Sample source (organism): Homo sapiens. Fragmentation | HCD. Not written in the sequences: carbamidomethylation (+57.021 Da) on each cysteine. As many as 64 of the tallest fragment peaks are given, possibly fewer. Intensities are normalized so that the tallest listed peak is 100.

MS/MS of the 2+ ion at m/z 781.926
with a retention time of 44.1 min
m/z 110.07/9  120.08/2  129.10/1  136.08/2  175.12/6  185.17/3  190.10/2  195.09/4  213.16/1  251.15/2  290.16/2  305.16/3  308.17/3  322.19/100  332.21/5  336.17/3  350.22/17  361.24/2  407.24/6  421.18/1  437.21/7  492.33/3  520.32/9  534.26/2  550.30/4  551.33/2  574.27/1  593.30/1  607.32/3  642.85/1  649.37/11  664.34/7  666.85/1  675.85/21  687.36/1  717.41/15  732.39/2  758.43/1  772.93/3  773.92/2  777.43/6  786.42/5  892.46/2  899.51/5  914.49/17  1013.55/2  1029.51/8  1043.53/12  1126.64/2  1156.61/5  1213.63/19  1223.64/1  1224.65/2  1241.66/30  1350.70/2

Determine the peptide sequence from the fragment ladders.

The precursor has m/z 781.926 and charge 2+, which gives a neutral mass of 1561.837 Da.

y ladder as read from the C-terminus, with water plus a proton (19.018) as the base:
y1 175.12: +156.10 = R
y2 322.19: +147.07 = F
y3 437.21: +115.02 = D
y4 550.30: +113.09 = L/I
y5 664.34: +114.04 = N
y6 777.43: +113.09 = L/I
y7 914.49: +137.06 = H
y8 1043.53: +129.04 = E
y9 1156.61: +113.08 = L/I
y10 1213.63: +57.02 = G
y11 1350.70: +137.07 = H
Final y -> MH+: 212.14 = maybe L/I + V; order not shown

With a proton (1.007) as the starting point, the b ladder from the N-terminus reads:
b2 213.16: +212.15 = maybe L/I + V; order not shown
b3 350.22: +137.06 = H
b4 407.24: +57.02 = G
b5 520.32: +113.08 = L/I
b6 649.37: +129.05 = E
b7 786.42: +137.05 = H
b8 899.51: +113.09 = L/I
b9 1013.55: +114.04 = N
b10 1126.64: +113.09 = L/I
b11 1241.66: +115.02 = D
Final b -> MH+ less water: 303.17 = maybe F + R; order not shown

Together the steps give (212.15 Da)HGLEHLNLDFR, with each open stretch written as its mass. Leu and Ile weigh the same, so both are written L.

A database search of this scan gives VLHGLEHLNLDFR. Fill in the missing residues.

VL accounts for the 212.15 gap (calc. 212.152).
Peptide mass: 1561.837 Da (calculated).

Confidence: firm, 99%
What each peak is:
ion	m/z
y_1	175.12
y_2	322.19
y_3	437.21
y_4	550.30
y_5	664.34
y_6	777.43
y_7	914.49
y_8	1043.53
y_9	1156.61
y_10	1213.63
y_10(2+)	607.32
y_11	1350.70
y_11(2+)	675.85
y_12(2+)	732.39
b_2	213.16
b_3	350.22
b_4	407.24
b_5	520.32
b_6	649.37
b_7	786.42
b_8	899.51
b_9	1013.55
b_10	1126.64
b_11	1241.66
y_2-NH3	305.16
y_11-H2O(2+)	666.85
b_3-H2O	332.21
a_2	185.17
a_5	492.33
a_7	758.43
precursor-H2O(2+)	772.93
int HG	195.09
int LH	251.15
int LHG	308.17
Imm-H	110.07
Imm-F	120.08